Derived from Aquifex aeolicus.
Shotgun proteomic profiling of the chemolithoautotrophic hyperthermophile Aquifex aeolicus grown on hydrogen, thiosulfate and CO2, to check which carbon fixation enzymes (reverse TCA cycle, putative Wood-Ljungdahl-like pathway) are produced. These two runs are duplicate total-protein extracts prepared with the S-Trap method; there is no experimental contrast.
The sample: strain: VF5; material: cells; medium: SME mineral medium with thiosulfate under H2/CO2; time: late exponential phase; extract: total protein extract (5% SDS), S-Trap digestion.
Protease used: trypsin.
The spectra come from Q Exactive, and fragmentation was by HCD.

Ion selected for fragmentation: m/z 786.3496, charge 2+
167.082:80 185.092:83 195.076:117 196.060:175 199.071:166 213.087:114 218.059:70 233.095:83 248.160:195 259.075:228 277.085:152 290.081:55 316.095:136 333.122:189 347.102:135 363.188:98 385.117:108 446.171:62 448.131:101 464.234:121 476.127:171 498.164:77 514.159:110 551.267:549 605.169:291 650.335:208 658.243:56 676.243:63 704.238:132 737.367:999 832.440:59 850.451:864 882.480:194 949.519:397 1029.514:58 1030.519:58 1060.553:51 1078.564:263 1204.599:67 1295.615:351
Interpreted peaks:
248.16 → y2
363.19 → y3
464.23 → y4
551.27 → y5
650.34 → y6
737.37 → y7
850.45 → y8
949.52 → y9
1078.56 → y10
1295.62 → y12
277.09 → b2
832.44 → y8-H2O
1060.55 → y10-H2O
213.09 → b2-CH4SO
259.08 → b2-H2O
316.10 → b3-H2O
476.13 → b4-H2O
605.17 → b5-H2O
704.24 → b6-H2O
218.06 → GC(+57.02) internal
290.08 → C(+57.02)E internal
347.10 → GC(+57.02)E internal
446.17 → GC(+57.02)EV internal
Peptide candidates:
  EM(+15.99)GC(+57.02)EVISVSTDTK: 99%
Modifications: oxidation on M2 and carbamidomethylation on C4; Calculated monoisotopic mass: 1570.6855 Da; Bond coverage: 10 of 13; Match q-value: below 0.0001; Protein: Alkyl hydroperoxide reductase C (ahpC1, O66779); Protein positions: 81-94; Taxon: Aquifex aeolicus; Observed mass: 1570.685 Da; Residues whose order the peaks leave open: E1-M2, G3-C4, T13-K14